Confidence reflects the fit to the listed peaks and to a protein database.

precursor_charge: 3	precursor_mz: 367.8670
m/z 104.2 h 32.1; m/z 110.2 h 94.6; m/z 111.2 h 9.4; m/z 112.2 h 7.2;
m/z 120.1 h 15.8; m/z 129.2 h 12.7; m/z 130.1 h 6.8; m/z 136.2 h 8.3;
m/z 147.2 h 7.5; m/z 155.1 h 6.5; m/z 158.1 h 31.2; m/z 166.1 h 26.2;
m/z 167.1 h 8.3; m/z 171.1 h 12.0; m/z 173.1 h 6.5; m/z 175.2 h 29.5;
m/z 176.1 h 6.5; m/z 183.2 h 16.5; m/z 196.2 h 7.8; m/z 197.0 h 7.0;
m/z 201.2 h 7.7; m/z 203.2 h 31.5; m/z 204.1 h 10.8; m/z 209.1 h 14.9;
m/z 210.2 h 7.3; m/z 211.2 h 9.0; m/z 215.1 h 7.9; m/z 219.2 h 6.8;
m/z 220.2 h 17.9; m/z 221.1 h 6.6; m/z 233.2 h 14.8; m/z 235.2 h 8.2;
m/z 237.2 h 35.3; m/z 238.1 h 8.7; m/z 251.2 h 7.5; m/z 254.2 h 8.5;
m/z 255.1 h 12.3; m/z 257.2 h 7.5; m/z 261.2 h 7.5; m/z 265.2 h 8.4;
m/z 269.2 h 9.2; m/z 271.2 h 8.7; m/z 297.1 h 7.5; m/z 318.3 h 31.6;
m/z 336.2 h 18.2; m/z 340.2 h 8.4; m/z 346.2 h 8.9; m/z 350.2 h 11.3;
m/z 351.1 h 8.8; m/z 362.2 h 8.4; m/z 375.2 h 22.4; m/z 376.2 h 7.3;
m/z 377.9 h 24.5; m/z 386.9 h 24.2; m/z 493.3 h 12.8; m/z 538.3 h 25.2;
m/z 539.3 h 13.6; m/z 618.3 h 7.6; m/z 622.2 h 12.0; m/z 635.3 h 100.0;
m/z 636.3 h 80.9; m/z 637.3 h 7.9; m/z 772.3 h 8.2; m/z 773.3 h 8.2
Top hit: MVVHPYTVR
Confidence in the match: very strong
Molecular formula: C50H80N14O12S; Theoretical neutral mass: 1100.5801 Da; Cleavages seen: 5 of 8; Neutral mass: 1100.579 Da
Fragment ions: 175.2: y(1)+, 375.2: y(3)+, 538.3: y(4)+, 635.3: y(5)+, 318.3: y(5)++, 772.3: y(6)+, 386.9: y(6)++, 158.1: y(1)-NH3+, 257.2: y(2)-NH3+, 618.3: y(5)-NH3+, 203.2: a(2)+, 362.2: precursor-H2O+++, 104.2: immonium M, 110.2: immonium H, 136.2: immonium Y, 376.2: y(3)+ iso1

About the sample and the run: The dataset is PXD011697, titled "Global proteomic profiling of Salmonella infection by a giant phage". The biological material was derived from Salmonella phage SPN3US. Recorded for this sample: material: cells; medium: M9CA medium with glucose. Proteolysis: trypsin. Spectra were acquired on Orbitrap Fusion Lumos. Fragment masses are of low resolution, good to about 0.5 m/z.